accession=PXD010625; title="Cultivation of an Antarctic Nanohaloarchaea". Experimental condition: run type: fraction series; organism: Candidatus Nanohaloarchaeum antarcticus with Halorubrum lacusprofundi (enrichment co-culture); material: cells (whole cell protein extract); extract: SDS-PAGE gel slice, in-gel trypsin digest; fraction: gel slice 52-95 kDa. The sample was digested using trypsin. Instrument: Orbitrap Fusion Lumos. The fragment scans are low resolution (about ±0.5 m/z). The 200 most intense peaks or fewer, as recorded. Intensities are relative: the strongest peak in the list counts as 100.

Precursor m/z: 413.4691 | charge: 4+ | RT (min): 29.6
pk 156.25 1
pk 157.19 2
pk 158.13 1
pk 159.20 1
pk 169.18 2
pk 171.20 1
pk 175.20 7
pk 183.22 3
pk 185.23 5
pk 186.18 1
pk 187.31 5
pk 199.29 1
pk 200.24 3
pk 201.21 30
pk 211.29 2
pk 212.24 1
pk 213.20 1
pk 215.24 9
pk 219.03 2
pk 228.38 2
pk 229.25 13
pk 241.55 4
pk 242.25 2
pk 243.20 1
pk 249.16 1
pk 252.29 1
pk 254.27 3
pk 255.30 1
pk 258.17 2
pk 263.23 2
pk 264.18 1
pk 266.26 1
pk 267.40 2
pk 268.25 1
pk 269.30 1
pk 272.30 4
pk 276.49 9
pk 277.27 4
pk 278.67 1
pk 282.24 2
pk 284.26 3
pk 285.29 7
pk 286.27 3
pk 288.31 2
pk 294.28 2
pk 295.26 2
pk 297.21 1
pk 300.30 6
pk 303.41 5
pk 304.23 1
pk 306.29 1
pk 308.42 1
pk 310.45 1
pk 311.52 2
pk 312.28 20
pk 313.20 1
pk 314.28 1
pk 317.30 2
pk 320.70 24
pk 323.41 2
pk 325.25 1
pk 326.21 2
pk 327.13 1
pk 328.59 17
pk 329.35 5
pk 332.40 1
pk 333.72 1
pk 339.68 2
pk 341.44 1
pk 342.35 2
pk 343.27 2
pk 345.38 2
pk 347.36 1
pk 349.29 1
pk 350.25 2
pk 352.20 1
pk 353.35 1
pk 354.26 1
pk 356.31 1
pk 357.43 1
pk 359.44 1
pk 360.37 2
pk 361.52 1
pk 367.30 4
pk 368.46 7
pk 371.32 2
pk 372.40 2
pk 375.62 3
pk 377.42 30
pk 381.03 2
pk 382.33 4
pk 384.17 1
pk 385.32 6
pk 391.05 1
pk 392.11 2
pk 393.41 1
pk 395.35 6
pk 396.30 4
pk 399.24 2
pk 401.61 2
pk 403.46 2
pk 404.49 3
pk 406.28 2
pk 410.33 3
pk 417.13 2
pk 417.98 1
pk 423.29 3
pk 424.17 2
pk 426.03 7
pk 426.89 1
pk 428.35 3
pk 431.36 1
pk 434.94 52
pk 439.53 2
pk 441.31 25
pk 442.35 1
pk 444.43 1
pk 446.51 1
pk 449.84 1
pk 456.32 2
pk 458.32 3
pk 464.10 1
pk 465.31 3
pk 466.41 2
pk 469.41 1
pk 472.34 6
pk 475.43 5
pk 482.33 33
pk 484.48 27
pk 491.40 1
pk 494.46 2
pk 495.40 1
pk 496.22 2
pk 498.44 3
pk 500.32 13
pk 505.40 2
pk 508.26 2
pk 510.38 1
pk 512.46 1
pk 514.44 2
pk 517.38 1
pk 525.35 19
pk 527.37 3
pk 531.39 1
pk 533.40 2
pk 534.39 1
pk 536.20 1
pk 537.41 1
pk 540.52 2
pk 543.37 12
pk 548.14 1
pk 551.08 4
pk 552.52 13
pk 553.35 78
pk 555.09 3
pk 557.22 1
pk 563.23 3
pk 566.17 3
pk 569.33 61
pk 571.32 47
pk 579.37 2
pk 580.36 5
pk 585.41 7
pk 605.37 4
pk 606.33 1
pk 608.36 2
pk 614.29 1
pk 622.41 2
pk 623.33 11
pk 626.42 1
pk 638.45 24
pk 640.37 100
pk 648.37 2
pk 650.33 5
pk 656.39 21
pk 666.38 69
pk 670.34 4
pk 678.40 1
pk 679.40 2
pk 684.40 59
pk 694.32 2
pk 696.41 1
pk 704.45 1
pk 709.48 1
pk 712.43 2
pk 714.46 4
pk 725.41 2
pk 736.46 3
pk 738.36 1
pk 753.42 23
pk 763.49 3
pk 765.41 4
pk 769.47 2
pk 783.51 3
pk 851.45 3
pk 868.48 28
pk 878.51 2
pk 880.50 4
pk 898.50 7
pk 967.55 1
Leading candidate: EVRDALVDLAQEHR [0.99]
Mods: none | Formula: C69H115N23O24 | Monoisotopic mass: 1649.8485 Da | Intensity explained: 64% | Cleavages seen: 12 of 13 | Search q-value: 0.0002 | Stretches of unproven order: E1-V2
Annotated peaks: {"640.37": "y(5)", "553.35": "b(5)-H2O", "666.38": "b(6)-H2O", "569.33": "y(4)", "684.40": "b(6)", "434.94": "y(7)++", "571.32": "b(5)", "482.33": "b(4)-H2O", "377.42": "y(6)++", "201.21": "a(2)", "868.48": "y(7)", "484.48": "y(8)++", "441.31": "y(3)", "320.70": "y(5)++", "753.42": "y(6)", "656.39": "a(6)", "312.28": "y(2)", "229.25": "b(2)", "500.32": "b(4)", "543.37": "a(5)", "623.33": "y(5)-NH3", "898.50": "b(8)", "175.20": "y(1)", "385.32": "b(3)", "367.30": "b(3)-H2O", "783.51": "b(7)", "442.35": "y(3) isotope"}